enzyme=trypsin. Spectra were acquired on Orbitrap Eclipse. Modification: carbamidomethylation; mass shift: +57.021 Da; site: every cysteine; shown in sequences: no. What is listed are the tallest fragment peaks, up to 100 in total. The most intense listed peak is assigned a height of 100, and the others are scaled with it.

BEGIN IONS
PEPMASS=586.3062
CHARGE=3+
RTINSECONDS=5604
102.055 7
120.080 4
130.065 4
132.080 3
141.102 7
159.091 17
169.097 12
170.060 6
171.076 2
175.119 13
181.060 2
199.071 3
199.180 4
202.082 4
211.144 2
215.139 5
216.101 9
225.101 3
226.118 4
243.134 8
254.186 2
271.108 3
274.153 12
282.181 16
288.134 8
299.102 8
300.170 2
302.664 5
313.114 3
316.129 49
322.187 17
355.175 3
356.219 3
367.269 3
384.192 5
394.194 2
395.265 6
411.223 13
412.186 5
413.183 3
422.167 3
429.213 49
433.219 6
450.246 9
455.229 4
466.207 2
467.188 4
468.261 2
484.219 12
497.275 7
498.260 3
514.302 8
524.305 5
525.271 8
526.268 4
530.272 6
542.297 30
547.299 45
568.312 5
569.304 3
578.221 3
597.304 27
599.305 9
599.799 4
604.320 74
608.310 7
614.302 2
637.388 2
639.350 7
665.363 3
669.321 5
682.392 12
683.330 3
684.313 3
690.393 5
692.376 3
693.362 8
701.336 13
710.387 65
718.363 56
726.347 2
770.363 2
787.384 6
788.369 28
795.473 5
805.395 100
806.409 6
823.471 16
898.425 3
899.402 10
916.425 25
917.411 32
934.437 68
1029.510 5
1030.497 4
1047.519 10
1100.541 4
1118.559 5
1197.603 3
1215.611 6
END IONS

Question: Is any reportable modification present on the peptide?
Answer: The answer is no.

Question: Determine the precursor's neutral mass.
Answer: The expression (m/z − 1.00728) × 3 evaluates to 1755.897 Da.

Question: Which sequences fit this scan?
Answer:
1. WEILPAIESNGPQFR	0.99

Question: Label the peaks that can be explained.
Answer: 102.055 imm(E), 120.080 imm(F), 141.102 int(PA-CO), 159.091 imm(W), 169.097 int(PA), 175.119 y1, 202.082 int(SN), 211.144 int(LP), 215.139 int(EI-CO), 226.118 int(PQ), 243.134 int(EI), 274.153 y4 2+, 282.181 int(LPA), 288.134 a2, 302.664 y5 2+, 316.129 b2, 322.187 y2, 356.219 int(EIL), 394.194 y7-H2O 2+, 395.265 int(ILPA), 411.223 int(PAIE), 429.213 b3, 433.219 y3-NH3, 450.246 y3, 514.302 a4, 530.272 y4-NH3, 542.297 b4, 547.299 y4, 599.305 y11-H2O 2+, 599.799 y11-NH3 2+, 604.320 y5, 608.310 y11 2+, 639.350 b5, 682.392 a6, 692.376 b6-H2O, 701.336 y6-NH3, 710.387 b6, 718.363 y6, 787.384 y7-H2O, 788.369 y7-NH3, 795.473 a7, 805.395 y7, 823.471 b7, 916.425 y8-H2O, 917.411 y8-NH3, 934.437 y8, 1029.510 y9-H2O, 1030.497 y9-NH3, 1047.519 y9, 1100.541 y10-H2O, 1118.559 y10, 1197.603 y11-H2O, 1215.611 y11

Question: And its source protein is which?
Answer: Allyl alcohol dehydrogenase-like protein (KIW84_025105, A0A9D4YIK9, Pisum sativum), residues 85 to 99.

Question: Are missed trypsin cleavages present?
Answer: There are none.

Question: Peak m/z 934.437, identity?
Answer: That peak, m/z 934.437, is y8: the last 8 residues (ESNGPQFR), charge 1+.

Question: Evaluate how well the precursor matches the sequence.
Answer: The calculated m/z comes out at 586.3054, for an error of +1.3 ppm.